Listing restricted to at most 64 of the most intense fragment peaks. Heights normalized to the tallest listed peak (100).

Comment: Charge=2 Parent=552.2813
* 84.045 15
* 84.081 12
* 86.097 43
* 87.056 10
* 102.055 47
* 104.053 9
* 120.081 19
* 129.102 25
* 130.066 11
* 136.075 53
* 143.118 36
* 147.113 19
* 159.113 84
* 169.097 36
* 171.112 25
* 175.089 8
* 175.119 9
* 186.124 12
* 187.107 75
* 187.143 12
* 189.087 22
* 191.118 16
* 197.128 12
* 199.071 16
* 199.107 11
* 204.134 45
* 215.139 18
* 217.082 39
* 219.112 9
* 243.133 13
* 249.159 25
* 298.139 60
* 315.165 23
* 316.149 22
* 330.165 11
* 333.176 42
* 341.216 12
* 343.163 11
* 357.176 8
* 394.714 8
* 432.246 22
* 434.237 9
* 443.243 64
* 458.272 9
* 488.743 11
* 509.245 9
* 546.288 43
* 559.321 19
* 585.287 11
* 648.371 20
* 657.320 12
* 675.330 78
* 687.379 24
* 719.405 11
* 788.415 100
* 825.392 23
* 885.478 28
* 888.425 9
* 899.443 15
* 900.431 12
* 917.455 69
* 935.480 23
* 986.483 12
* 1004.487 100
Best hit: VSELENVEGK
Probability: 99%
PTMs: none
Molecular formula: C46H78N12O19
Precursor mass error: -2.3 ppm
Explained intensity: 69%
Cleavages seen: 9 of 9
Protein match: Laminin subunit alpha (NEZAVI_LOCUS2891, A0A9P0GY12)
Neutral mass: 1102.548 Da
Order taken from the database: none
Fragment matches: 84.05 imm(E-H2O) | 84.08 imm(K-NH3) | 86.10 imm(L/I) | 87.06 imm(N) | 102.06 imm(E) | 129.10 y1-H2O | 147.11 y1 | 159.11 a2 | 169.10 b2-H2O | 186.12 y2-H2O | 187.11 b2 | 189.09 int(SE-CO) | 199.07 int(SE-H2O) | 204.13 y2 | 215.14 int(EL-CO) | 217.08 int(SE) | 243.13 int(EL) | 298.14 b3-H2O | 315.17 y3-H2O | 316.15 b3 | 330.17 int(SEL) | 333.18 y3 | 343.16 int(ENV) | 357.18 int(LEN) | 394.71 y7++ | 432.25 y4 | 546.29 y5 | 657.32 y6-H2O | 675.33 y6 | 788.42 y7 | 899.44 y8-H2O | 900.43 b8 | 917.46 y8 | 986.48 y9-H2O | 1004.49 y9

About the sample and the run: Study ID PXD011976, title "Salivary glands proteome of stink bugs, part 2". Taxon: Nezara viridula. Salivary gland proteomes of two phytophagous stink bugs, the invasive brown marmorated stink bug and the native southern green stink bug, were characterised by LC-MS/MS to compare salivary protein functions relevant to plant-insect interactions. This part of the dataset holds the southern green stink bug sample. Recorded for this sample: material: salivary glands; sex and stage: mature female; extract: soluble protein extract, trypsin digest. The protease used was trypsin. Instrument: Q Exactive Plus.